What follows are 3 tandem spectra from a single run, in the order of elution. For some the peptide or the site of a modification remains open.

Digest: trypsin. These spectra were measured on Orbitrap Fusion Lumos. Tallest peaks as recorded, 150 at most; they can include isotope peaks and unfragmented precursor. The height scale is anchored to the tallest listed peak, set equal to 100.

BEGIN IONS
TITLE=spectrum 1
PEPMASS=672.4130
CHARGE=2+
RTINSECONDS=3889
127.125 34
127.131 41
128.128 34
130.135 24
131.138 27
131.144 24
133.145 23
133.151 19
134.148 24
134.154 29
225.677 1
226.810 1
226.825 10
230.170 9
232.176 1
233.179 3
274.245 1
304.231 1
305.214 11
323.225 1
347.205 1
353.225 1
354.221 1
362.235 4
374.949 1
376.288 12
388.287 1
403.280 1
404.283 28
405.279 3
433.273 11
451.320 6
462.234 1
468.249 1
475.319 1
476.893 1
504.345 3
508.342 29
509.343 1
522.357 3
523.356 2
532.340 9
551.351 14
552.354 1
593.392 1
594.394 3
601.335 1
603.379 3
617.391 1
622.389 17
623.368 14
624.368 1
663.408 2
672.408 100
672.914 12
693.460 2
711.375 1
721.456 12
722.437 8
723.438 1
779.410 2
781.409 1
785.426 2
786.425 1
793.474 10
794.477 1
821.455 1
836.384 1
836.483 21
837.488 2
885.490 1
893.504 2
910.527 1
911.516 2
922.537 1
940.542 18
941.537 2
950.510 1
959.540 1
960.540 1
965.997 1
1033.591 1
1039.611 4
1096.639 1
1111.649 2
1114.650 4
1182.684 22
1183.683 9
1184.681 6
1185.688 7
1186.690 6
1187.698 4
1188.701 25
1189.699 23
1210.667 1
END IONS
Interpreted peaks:
451.320 y1 +K(tmtpro)
508.342 y2 +G
623.368 y3 +D
722.437 y4 +V
793.474 y5 +A
940.542 y6 +F
404.283 b1 +(tmtpro)-V
551.351 b2 +F
622.389 b3 +A
721.456 b4 +V
836.483 b5 +D
893.504 b6 +G
922.537 y6-H2O
376.288 a1
594.394 a3
693.460 a4
663.408 prec-H2O++
672.408 prec++
305.214 intact tag
127.125 reporter ion
127.131 reporter ion
128.128 reporter ion
130.135 reporter ion
131.138 reporter ion
131.144 reporter ion
133.145 reporter ion
133.151 reporter ion
134.148 reporter ion
134.154 reporter ion
509.343 y2 isotope
552.354 b2 isotope
624.368 y3 isotope
672.914 prec++ isotope
723.438 y4 isotope
794.477 y5 isotope
837.488 b5 isotope
941.537 y6 isotope
Rank 1: (tmtpro)-VFAVDGK(tmtpro)
ID confidence: confident, 99%
Explained intensity: 75%; Bonds covered: 6 of 6

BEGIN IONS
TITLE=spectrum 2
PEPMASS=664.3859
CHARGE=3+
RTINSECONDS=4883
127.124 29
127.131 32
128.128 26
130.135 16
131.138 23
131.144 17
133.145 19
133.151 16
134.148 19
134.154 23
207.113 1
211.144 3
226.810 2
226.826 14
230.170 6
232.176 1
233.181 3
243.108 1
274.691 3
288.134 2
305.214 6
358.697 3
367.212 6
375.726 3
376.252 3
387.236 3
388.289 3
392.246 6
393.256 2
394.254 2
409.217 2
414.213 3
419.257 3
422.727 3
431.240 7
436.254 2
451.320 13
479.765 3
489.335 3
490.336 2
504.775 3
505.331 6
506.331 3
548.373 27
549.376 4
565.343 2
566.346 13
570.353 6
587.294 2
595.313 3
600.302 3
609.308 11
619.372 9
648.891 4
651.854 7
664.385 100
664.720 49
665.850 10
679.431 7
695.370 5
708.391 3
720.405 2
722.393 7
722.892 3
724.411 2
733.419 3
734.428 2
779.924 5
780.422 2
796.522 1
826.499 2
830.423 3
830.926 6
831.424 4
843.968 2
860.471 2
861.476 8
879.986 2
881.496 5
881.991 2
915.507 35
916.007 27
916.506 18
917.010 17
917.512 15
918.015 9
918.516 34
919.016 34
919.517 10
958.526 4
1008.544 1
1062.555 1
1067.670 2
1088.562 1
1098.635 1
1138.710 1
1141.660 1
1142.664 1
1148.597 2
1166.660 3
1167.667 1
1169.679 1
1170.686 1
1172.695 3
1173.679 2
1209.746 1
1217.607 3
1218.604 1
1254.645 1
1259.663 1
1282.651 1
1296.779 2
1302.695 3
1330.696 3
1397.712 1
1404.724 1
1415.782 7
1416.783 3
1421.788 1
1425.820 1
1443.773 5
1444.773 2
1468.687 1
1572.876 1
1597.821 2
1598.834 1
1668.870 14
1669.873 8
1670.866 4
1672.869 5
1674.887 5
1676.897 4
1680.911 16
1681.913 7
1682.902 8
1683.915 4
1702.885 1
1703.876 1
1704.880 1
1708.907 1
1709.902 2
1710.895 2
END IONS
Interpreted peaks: none
Rank 1: unknown

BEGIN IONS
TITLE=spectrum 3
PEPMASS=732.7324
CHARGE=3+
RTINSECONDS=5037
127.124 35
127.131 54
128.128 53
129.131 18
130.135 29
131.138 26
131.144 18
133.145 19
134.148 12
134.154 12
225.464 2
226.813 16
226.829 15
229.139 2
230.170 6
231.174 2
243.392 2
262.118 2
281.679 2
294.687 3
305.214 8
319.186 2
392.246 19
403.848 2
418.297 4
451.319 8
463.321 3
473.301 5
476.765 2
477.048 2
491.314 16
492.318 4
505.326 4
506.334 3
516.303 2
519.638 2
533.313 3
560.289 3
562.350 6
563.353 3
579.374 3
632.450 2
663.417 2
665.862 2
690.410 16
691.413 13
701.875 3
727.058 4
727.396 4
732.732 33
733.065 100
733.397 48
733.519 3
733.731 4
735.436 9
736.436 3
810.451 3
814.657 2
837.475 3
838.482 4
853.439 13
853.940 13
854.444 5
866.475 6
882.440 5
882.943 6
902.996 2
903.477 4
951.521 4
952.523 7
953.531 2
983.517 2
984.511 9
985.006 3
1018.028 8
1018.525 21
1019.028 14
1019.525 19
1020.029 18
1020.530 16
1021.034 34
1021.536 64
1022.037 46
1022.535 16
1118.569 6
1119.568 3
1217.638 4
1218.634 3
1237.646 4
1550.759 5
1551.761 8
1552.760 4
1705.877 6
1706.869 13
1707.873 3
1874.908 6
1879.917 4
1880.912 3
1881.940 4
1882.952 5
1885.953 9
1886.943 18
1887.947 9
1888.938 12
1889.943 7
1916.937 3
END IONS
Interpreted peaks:
451.319 y1 +K(tmtpro)
579.374 y2 +Q
1118.569 y7
1217.638 y8 +V
665.862 y9++ +L
1705.877 y12 +PFM
853.439 y12++
392.246 b1 +(tmtpro)-S
491.314 b2 +V
735.436 b4 +PF
866.475 b5 +M
562.350 y2-NH3
281.679 y2-NH3++
690.410 y3-H2O
473.301 b2-H2O
463.321 a2
838.482 a5
727.058 prec-NH3+++
732.732 prec+++
305.214 intact tag
127.124 reporter ion
127.131 reporter ion
128.128 reporter ion
129.131 reporter ion
130.135 reporter ion
131.138 reporter ion
131.144 reporter ion
133.145 reporter ion
134.148 reporter ion
134.154 reporter ion
492.318 b2 isotope
563.353 y2-NH3 isotope
691.413 y3-H2O isotope
727.396 prec-NH3+++ isotope
736.436 b4 isotope
853.940 y12++ isotope
854.444 y12++ 2nd isotope
1119.568 y7 isotope
1218.634 y8 isotope
Rank 1: (tmtpro)-SVPFMLVTAESEQK(tmtpro) with a sodium ion in place of a proton (+21.982 Da) (unlocalised)
ID confidence: probable, 90%